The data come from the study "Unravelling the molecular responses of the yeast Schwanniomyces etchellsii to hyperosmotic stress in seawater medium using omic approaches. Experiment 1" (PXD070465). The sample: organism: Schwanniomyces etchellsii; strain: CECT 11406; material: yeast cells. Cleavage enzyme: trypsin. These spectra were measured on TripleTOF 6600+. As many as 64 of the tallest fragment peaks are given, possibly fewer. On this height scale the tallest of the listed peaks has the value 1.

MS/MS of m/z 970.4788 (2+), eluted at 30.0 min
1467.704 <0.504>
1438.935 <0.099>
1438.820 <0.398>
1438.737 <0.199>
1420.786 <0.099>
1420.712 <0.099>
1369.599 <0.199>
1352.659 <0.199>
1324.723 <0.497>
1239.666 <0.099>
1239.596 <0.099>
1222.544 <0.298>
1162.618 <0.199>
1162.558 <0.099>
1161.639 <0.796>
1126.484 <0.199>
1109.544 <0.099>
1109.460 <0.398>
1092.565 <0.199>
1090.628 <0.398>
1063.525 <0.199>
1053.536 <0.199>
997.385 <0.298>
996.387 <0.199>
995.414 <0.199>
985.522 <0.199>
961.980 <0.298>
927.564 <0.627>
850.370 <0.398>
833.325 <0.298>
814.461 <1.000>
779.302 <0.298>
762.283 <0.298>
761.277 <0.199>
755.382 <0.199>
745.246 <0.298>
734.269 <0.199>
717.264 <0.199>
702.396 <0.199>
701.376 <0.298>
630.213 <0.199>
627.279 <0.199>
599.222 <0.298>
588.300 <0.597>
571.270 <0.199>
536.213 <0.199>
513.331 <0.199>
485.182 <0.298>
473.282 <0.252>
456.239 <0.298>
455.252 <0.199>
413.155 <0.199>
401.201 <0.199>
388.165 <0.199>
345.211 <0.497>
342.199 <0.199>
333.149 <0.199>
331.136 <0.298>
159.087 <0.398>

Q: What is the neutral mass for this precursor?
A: Result 1938.943 Da; calc: (m/z − 1.00728) × 2.

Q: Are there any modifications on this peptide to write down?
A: No, nothing to report.

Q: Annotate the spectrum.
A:
345.21,y(3)
588.30,y(5)
701.38,y(6)
814.46,y(7)
927.56,y(8)
1090.63,y(9)
1161.64,y(10)
1324.72,y(11)
1438.74,y(12)
331.14,b(3)
388.17,b(4)
779.30,b(7)
1126.48,b(10)
1239.60,b(11)
1352.66,b(12)
1467.70,b(13)
456.24,y(4)-17
571.27,y(5)-17
485.18,b(5)-17
599.22,b(6)-17
762.28,b(7)-17
833.33,b(8)-17
995.41,b(9)-18
996.39,b(9)-17
1109.46,b(10)-17
1222.54,b(11)-17
961.98,p-17^2
342.20,LLD internal

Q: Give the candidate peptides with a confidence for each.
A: WGSGNNYAYLLLDQPTK 99%